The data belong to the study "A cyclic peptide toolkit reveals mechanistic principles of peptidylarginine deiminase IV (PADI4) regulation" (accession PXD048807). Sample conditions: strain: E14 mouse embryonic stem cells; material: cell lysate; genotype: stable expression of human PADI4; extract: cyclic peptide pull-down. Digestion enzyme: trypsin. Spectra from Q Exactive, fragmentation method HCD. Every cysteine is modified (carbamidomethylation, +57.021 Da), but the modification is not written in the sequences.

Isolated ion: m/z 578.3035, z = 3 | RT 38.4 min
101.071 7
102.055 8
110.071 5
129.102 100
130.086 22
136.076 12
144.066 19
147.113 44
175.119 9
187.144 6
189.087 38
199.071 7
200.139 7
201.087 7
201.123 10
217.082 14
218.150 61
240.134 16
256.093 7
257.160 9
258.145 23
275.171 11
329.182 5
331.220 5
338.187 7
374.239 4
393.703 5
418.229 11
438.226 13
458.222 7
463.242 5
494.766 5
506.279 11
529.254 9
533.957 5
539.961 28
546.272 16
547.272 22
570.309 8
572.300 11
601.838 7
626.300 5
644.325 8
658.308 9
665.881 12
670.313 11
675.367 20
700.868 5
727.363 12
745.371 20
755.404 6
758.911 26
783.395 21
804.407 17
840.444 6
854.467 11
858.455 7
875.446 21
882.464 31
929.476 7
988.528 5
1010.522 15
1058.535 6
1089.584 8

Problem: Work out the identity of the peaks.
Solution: 147.113: y1; 218.150: y2; 418.229: y4; 547.272: y5; 675.367: y6; 338.187: y6(2+); 804.407: y7; 875.446: y8; 438.226: y8(2+); 988.528: y9; 494.766: y9(2+); 1089.584: y10; 601.838: y11(2+); 665.881: y12(2+); 758.911: y14(2+); 506.279: y14(3+); 539.961: y15(3+); 217.082: b2; 644.325: b6; 745.371: b7; 858.455: b8; 1058.535: b10; 129.102: y1-18; 130.086: y1-17; 200.139: y2-18; 201.123: y2-17; 329.182: y3-18; 393.703: y7-18(2+); 199.071: b2-18; 256.093: b3-18; 727.363: b7-18; 840.444: b8-18; 189.087: a2; 572.300: parent-18(3+); 201.087: int(AE); 240.134: int(EK-18); 258.145: int(EK); 458.222: int(AEKE); 102.055: imm E

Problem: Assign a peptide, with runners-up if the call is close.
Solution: DTGEKLTIAEKEAEAK
Assignment confidence: 0.99
Other contenders: nothing close